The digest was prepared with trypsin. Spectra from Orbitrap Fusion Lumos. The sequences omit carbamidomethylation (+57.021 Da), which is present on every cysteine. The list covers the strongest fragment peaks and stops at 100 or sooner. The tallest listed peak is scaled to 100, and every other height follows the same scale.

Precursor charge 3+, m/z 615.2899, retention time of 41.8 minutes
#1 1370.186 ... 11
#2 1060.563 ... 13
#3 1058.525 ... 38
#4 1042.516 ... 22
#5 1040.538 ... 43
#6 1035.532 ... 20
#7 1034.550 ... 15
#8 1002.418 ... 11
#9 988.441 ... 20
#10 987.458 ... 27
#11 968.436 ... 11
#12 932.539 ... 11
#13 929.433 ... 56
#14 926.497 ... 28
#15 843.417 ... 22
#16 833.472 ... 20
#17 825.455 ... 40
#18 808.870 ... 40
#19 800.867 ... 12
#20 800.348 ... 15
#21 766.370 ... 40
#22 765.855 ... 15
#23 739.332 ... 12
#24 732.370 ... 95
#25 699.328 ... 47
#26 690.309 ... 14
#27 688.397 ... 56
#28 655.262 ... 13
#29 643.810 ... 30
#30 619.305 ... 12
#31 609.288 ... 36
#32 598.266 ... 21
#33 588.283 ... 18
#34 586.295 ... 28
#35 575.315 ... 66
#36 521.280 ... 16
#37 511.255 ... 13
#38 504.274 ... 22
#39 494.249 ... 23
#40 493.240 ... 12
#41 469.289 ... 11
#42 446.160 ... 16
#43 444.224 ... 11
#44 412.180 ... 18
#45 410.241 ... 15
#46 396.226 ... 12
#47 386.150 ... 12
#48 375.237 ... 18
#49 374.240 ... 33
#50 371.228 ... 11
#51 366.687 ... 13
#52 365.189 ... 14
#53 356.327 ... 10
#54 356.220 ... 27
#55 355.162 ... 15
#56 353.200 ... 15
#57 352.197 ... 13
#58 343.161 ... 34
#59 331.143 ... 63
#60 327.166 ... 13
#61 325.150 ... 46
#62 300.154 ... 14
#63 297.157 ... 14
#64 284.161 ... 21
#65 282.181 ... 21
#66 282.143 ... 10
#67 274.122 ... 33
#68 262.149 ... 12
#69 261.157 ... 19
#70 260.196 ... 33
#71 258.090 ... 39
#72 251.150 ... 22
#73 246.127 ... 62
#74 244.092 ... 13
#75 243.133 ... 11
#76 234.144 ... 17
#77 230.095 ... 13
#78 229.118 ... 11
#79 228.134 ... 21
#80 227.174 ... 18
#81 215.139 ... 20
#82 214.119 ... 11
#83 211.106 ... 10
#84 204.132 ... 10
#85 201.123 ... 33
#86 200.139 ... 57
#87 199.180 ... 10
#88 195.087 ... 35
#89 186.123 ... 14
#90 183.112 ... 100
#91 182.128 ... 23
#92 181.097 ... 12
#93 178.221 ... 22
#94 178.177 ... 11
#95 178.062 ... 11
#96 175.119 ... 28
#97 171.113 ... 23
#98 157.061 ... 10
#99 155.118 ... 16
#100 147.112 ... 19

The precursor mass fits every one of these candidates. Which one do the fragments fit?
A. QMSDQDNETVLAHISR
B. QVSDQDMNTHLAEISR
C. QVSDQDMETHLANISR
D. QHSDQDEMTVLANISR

Result: B, QVSDQDMNTHLAEISR.

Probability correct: 0.99
Identified fragments: y1 175.119 | y2 262.149 | y3 375.237 | y4 504.274 | y5 575.315 | y6 688.397 | y7 825.455 | y8 926.497 | y9 1040.538 | y10 2+ 586.295 | y11 2+ 643.810 | y14 2+ 808.870 | b2 228.134 | y12-NH3 2+ 699.328 | y14-NH3 2+ 800.348 | b2-NH3 211.106 | b3-H2O 297.157 | b4-H2O 412.180 | b6-H2O 655.262 | a2 200.139 | p-H2O 3+ 609.288 | internal THL 352.197